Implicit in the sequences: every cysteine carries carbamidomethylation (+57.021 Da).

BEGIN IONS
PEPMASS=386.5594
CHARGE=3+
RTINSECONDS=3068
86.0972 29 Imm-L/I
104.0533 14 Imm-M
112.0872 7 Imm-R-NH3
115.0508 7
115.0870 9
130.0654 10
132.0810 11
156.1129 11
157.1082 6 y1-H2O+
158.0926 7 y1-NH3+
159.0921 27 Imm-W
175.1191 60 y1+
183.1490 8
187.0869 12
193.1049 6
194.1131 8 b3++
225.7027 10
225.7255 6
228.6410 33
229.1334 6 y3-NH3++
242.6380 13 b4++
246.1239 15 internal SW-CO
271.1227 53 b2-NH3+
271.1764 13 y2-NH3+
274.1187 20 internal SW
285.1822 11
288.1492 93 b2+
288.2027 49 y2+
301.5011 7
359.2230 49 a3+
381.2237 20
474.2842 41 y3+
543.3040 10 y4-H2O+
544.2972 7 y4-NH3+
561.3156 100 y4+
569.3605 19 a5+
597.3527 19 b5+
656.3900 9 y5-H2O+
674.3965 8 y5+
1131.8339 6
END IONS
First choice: MRVPLSWLR [almost certain, 99%]
Modified residues: none; Elemental formula: C53H88N16O11S; Calculated mass: 1156.6539 Da; Precursor error: +2.1 ppm; Matched intensity: 80%; Cleavages seen: 7 of 8; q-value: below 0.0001; Species: Streptomyces peucetius; Neutral mass: 1156.656 Da

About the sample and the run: Origin (species): Streptomyces peucetius subsp. caesius. Protein cleavage by trypsin. Fragment spectra were generated by HCD and measured on Q Exactive HF.